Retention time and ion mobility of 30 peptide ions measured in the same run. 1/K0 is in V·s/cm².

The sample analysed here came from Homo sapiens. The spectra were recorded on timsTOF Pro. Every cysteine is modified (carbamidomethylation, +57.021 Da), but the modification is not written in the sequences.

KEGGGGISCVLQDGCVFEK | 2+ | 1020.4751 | 58.2 min | 1.174
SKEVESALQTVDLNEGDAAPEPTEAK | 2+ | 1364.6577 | 55.4 min | 1.326
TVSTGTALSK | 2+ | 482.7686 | 21.0 min | 0.824
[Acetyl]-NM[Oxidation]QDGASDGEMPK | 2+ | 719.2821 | 12.1 min | 0.941
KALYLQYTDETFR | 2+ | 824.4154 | 53.3 min | 1.095
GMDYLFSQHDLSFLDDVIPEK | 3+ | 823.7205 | 100.1 min | 0.958
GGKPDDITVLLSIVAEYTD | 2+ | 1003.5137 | 110.4 min | 1.162
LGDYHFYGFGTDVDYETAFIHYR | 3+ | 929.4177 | 82.8 min | 1.088
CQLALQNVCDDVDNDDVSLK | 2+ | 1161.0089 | 65.7 min | 1.258
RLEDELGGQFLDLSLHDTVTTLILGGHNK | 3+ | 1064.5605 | 97.0 min | 1.297
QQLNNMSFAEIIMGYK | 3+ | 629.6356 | 90.2 min | 0.907
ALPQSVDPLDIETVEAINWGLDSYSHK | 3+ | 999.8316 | 100.8 min | 1.182
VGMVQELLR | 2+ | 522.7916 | 58.7 min | 0.858
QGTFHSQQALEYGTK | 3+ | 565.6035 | 30.5 min | 0.800
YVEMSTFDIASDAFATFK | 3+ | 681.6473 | 96.9 min | 0.922
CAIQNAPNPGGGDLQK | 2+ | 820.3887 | 34.6 min | 1.045
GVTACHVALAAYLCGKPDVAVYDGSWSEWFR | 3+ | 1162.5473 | 91.6 min | 1.169
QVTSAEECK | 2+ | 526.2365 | 4.2 min | 0.839
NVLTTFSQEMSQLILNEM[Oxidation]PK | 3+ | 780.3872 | 107.1 min | 1.010
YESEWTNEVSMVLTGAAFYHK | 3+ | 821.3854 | 95.4 min | 1.056
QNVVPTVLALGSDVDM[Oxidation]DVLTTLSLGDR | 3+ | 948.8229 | 109.9 min | 1.145
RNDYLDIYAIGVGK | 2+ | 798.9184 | 65.3 min | 1.062
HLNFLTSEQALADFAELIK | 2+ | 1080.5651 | 102.8 min | 1.254
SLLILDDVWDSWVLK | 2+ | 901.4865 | 109.8 min | 1.125
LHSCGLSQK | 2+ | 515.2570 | 4.7 min | 0.875
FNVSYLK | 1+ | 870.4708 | 45.0 min | 1.194
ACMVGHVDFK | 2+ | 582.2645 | 34.6 min | 0.934
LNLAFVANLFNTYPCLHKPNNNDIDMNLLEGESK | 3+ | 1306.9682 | 100.9 min | 1.277
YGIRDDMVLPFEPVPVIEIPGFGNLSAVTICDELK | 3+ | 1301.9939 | 110.4 min | 1.174
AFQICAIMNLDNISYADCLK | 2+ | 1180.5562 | 97.9 min | 1.299